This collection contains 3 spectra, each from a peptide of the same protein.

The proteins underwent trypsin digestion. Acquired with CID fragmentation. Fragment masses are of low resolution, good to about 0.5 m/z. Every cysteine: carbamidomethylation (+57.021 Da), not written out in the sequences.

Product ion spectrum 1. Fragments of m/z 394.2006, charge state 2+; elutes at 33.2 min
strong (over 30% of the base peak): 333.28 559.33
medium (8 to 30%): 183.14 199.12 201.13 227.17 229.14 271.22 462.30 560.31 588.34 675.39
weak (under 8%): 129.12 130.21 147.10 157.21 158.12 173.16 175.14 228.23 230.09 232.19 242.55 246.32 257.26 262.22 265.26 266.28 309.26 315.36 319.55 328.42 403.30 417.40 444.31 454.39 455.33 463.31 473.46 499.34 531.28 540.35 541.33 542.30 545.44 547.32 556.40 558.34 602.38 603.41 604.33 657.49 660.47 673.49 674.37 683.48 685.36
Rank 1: LDPETGR - confident
Fragment ions: 559.33 y5, 333.28 y3, 229.14 b2, 462.30 y4, 271.22 y5-H2O^2, 201.13 a2, 560.31 y5 iso1, 444.31 y4-H2O, 175.14 y1, 674.37 y6, 232.19 y2, 315.36 y3-H2O, 463.31 y4 iso1

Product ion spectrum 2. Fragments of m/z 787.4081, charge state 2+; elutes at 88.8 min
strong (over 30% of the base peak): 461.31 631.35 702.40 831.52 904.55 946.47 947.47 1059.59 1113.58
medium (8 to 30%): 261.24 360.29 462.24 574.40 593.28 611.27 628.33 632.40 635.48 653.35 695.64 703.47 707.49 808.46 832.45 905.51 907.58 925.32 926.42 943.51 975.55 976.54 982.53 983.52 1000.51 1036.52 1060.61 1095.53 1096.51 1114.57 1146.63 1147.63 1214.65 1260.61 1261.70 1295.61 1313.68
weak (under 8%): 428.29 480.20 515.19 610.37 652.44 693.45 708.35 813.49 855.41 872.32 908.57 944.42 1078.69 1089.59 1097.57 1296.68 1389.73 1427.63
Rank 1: LAENSLDEAGITVNK - confident
Fragment ions: 946.47 y9, 461.31 y4, 631.35 y6, 702.40 y7, 1113.58 b11, 947.47 y9 iso1, 1059.59 y10, 831.52 y8, 1146.63 y11, 1260.61 y12, 1060.61 y10 iso1, 1096.51 b11-NH3, 695.64 y13^2, 1000.51 b10, 1114.57 b11 iso1, 632.40 y6 iso1, 1147.63 y11 iso1, 462.24 y4 iso1, 703.47 y7 iso1, 943.51 b9, 261.24 y2, 1295.61 b13-H2O, 926.42 b9-NH3, 832.45 y8 iso1, 611.27 b6-NH3, 360.29 y3, 574.40 y5, 1095.53 b11-H2O, 628.33 b6, 1313.68 b13, 1214.65 b12, 983.52 b10-NH3, 1261.70 y12 iso1, 982.53 b10-H2O, 1427.63 b14, 813.49 y8-H2O, 610.37 b6-H2O, 855.41 b8-NH3, 944.42 b9 iso1, 872.32 b8, 428.29 b4, 515.19 b5, 1389.73 y13, 1097.57 b11-NH3 iso1

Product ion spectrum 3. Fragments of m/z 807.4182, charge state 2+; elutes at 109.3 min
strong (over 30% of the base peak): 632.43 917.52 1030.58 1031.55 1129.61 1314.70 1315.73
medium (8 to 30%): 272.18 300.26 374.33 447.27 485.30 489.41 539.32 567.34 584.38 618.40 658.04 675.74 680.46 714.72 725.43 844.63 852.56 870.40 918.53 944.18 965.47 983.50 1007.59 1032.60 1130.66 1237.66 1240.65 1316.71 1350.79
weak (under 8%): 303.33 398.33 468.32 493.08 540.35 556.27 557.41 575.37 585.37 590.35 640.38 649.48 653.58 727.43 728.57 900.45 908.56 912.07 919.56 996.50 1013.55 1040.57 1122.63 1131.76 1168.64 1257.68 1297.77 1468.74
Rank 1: WIGQVLNNAEDAGVK - confident
Fragment ions: 1030.58 y10, 917.52 y9, 1314.70 y13, 1031.55 y10 iso1, 1129.61 y11, 1315.73 y13 iso1, 918.53 y9 iso1, 584.38 b5, 1130.66 y11 iso1, 658.04 y13^2, 272.18 a2, 374.33 y4, 680.46 b6-NH3, 567.34 b5-NH3, 618.40 y6, 300.26 b2, 489.41 y5, 1240.65 b11, 1350.79 b13-H2O, 714.72 y14^2, 485.30 b4, 1257.68 y12, 1297.77 y13-NH3, 908.56 b8-NH3, 468.32 b4-NH3, 585.37 b5 iso1, 900.45 y9-NH3, 996.50 b9, 1013.55 y10-NH3, 303.33 y3

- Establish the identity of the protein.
  Serine hydroxymethyltransferase (glyA, Q6MLK1, Bdellovibrio bacteriovorus).

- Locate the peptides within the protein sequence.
  LDPETGR (147-153), LAENSLDEAGITVNK (331-345), WIGQVLNNAEDAGVK (384-398).

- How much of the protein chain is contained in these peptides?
  Coverage 9% (37/415 residues).